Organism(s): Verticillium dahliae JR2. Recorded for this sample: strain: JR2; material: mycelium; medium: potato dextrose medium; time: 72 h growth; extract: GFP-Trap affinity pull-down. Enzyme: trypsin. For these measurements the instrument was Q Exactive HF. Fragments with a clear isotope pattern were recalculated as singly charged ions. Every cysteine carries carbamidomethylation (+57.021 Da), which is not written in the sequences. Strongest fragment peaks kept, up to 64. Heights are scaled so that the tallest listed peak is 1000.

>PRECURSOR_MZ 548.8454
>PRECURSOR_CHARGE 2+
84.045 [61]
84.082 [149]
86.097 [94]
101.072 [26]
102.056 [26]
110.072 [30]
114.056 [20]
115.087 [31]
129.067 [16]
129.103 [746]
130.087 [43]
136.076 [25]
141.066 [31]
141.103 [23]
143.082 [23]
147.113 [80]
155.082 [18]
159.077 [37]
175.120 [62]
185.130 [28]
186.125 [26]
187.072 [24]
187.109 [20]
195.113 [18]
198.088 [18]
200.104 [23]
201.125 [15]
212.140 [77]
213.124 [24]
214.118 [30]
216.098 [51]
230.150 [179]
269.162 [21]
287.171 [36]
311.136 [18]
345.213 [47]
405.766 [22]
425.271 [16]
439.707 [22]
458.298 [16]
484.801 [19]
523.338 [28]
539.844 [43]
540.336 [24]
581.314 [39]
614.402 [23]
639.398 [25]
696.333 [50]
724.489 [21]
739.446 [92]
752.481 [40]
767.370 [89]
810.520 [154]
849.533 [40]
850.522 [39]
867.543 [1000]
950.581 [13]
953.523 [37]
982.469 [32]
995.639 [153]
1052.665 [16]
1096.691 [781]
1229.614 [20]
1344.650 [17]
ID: TKGPVRLPTK
Match probability: 0.99
Lower-ranked matches: n/a
PTMs: none
Monoisotopic mass: 1095.6764 Da
Precursor error: -0.2 ppm
Backbone bonds with an ion: 8 of 9
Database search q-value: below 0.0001
Precursor neutral mass: 1095.676 Da
Peak annotations: 84.082 = immonium K-NH3, 86.097 = immonium L/I, 129.103 = y(1)-H2O+, 130.087 = y(1)-NH3+, 147.113 = y(1)+, 155.082 = GP internal, 186.125 = KG internal, 212.140 = b(2)-H2O+, 213.124 = b(2)-NH3+, 230.150 = b(2)+, 269.162 = b(3)-H2O+, 287.171 = b(3)+, 345.213 = y(3)+, 405.766 = y(7)++, 425.271 = b(8)++, 458.298 = y(4)+, 539.844 = prec-H2O++, 540.336 = prec-NH3++, 614.402 = y(5)+, 639.398 = b(6)+, 724.489 = a(7)+, 752.481 = b(7)+, 810.520 = y(7)+, 849.533 = b(8)+, 850.522 = y(8)-NH3+, 867.543 = y(8)+, 950.581 = b(9)+, 995.639 = y(9)+, 1096.691 = prec+